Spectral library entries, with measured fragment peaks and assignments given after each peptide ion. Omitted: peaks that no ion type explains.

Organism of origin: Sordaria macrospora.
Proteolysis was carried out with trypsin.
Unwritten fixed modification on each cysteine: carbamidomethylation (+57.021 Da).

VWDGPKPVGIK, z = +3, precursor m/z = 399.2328
peak 1096.61 / 100 y10; peak 147.11 / 73 y1; peak 86.10 / 65 imm L/I; peak 129.10 / 62 y1-H2O; peak 513.34 / 58 y5;
peak 127.09 / 58 int GP-CO; peak 130.09 / 47 y1-NH3; peak 159.09 / 47 imm W; peak 455.77 / 40 y9++; peak 84.08 / 33 imm K-NH3;
peak 258.16 / 31 a2; peak 795.51 / 31 y8; peak 910.53 / 21 y9; peak 317.22 / 20 y3; peak 226.15 / 18 int PK;
peak 286.15 / 15 b2; peak 525.29 / 12 b10++; peak 302.11 / 11 int WD; peak 254.15 / 11 int PVG; peak 367.23 / 10 int PVGI;
peak 540.30 / 9 y10-NH3++; peak 479.30 / 8 int PKPVG; peak 155.08 / 8 int GP; peak 738.48 / 7 y7; peak 416.28 / 5 y4;
peak 283.18 / 5 int GPK; peak 641.43 / 5 y6; peak 446.77 / 4 y9-H2O++; peak 592.38 / 4 int PKPVGI; peak 447.25 / 4 y9-NH3++;
peak 359.14 / 3 int WDG
Reliability: very high

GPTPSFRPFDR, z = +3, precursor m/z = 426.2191
peak 1021.52 / 100 y8; peak 1122.57 / 29 y9; peak 175.12 / 27 y1; peak 127.09 / 26 a2; peak 155.08 / 24 b2;
peak 924.47 / 23 y7; peak 534.27 / 11 y4; peak 341.18 / 7 y8+++; peak 502.75 / 6 y8-NH3++; peak 907.44 / 6 y7-NH3;
peak 120.08 / 6 imm F; peak 1104.56 / 6 y9-H2O; peak 256.13 / 5 b3; peak 419.22 / 4 y6++; peak 502.26 / 4 y8-H2O++;
peak 171.11 / 3 int PT-CO; peak 199.11 / 3 int PT; peak 112.09 / 3 imm R-NH3; peak 157.10 / 3 int PS-CO; peak 820.40 / 3 y6-NH3;
peak 488.26 / 2 int PSFR; peak 181.10 / 2 int PT-H2O; peak 228.13 / 1 a3; peak 185.09 / 1 int PS; peak 453.73 / 1 y7-H2O++;
peak 345.69 / 1 y5++; peak 673.34 / 1 y5-NH3; peak 290.14 / 1 y2
Reliability: very high